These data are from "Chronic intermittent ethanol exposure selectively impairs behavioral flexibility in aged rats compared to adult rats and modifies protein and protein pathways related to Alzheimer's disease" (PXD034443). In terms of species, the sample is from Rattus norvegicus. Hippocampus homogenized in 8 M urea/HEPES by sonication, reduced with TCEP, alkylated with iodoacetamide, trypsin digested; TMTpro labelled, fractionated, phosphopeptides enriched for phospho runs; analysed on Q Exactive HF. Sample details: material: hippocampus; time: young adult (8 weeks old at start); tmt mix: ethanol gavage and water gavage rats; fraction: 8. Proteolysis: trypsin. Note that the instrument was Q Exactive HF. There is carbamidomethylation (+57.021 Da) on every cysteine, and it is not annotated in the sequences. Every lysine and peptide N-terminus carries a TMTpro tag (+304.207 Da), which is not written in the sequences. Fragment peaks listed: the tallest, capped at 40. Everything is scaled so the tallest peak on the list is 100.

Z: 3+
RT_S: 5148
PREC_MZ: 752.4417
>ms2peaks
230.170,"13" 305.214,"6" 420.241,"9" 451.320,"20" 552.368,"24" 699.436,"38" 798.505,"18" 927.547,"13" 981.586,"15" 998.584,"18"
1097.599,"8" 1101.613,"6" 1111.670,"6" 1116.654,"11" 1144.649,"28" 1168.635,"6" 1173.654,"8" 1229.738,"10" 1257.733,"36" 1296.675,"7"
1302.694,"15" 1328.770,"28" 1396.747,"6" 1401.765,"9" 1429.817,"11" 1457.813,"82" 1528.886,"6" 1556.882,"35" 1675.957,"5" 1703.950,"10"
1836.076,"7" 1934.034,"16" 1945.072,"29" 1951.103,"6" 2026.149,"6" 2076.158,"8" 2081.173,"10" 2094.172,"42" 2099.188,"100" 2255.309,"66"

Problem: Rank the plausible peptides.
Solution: DKEYLAEVFTK - very high

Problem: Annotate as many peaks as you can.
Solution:
305.214 → tag ion
420.241 → b1
451.320 → y1
552.368 → y2
699.436 → y3
798.505 → y4
927.547 → y5
981.586 → b3
998.584 → y6
1111.670 → y7
1116.654 → a4
1144.649 → b4
1229.738 → a5
1257.733 → b5
1328.770 → b6
1429.817 → a7
1457.813 → b7
1528.886 → a8
1556.882 → b8
1675.957 → a9
1703.950 → b9
1836.076 → y10
2255.309 → parent

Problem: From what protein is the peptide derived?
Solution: ATP synthase subunit s, mitochondrial (Dmac2l, Q5XIM4), residues 178 to 188.

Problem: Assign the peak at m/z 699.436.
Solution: The peak at m/z 699.436 is y3: the last 3 residues (FTK), charge 1+.

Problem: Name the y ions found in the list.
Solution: y1, y2, y3, y4, y5, y6, y7 and y10.

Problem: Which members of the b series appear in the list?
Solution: b1, b3, b4, b5, b6, b7, b8 and b9.